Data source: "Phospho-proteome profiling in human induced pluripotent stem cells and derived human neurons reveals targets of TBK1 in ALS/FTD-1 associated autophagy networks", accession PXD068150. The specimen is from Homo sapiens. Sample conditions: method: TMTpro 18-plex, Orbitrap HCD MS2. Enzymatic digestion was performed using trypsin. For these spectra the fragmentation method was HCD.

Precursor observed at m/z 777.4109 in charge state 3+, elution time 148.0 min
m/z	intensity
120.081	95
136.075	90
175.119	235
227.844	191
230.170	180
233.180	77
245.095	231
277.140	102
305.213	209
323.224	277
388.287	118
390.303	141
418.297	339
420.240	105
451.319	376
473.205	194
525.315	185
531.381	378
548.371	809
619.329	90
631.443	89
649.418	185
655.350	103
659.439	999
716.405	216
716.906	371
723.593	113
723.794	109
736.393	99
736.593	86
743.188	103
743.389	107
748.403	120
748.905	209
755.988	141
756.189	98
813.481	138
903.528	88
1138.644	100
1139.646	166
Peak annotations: 245.10 int. PM[+15.9949] | 305.21 whole tag | 390.30 a1 | 418.30 b1 | 451.32 y1 | 473.21 int. PM[+15.9949]LD | 531.38 b2 | 548.37 y2 | 631.44 a3 | 649.42 y3 | 659.44 b3 | 903.53 b5
Top candidate: [+304.2071]-ILQPM[+15.9949]LDSSC[+57.0215]SETPK[+304.2071]
Match probability: 99%
Intensity explained: 50% | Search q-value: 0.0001 | Protein match: Homeobox protein PKNOX1 (PKNOX1, P55347) | Taxon: Homo sapiens | Residues whose order the peaks leave open: P4-M5, L6-E12